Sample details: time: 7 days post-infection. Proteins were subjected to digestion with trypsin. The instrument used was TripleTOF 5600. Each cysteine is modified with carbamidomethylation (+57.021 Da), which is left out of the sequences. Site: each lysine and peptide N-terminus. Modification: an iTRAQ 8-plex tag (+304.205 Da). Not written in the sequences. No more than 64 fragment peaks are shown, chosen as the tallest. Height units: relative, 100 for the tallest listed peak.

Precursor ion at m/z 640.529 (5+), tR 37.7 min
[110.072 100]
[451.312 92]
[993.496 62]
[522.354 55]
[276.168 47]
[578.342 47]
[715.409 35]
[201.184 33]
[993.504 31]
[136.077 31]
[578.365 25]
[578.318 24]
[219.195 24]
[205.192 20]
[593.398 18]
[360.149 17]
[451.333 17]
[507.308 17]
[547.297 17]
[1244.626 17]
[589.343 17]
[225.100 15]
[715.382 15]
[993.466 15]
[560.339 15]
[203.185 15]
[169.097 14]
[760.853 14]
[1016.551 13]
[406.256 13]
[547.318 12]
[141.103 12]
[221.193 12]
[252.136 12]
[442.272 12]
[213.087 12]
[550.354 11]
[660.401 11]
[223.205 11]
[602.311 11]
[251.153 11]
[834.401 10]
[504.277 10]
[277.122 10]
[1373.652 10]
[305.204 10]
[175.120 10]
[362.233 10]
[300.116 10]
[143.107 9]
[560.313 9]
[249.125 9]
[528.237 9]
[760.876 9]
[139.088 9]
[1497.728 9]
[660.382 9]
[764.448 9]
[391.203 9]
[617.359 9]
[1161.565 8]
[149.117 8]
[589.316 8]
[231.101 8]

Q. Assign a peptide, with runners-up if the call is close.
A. TTAHYDPATEEFILHSPDFEAAK
Confidence: 99%

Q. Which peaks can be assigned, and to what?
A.
* 110.072 = imm. H
* 136.077 = imm. Y
* 141.103 = internal PA-CO
* 169.097 = internal PA
* 213.087 = internal DP
* 225.100 = internal HS
* 406.256 = b1
* 451.312 = y1
* 507.308 = b2
* 522.354 = y2
* 550.354 = a3
* 560.313 = y12³⁺
* 560.339 = b3-H2O
* 578.342 = b3
* 593.398 = y3
* 715.409 = b4
* 760.853 = b11²⁺
* 834.401 = b12²⁺
* 993.496 = b6
* 1161.565 = b8
* 1244.626 = b9-H2O
* 1373.652 = b10-H2O

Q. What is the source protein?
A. Acyl-coenzyme A oxidase (ACOX3, A0ABI7Z2U2), residues 172 to 194.

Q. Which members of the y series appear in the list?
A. y1, y2, y3 and y12.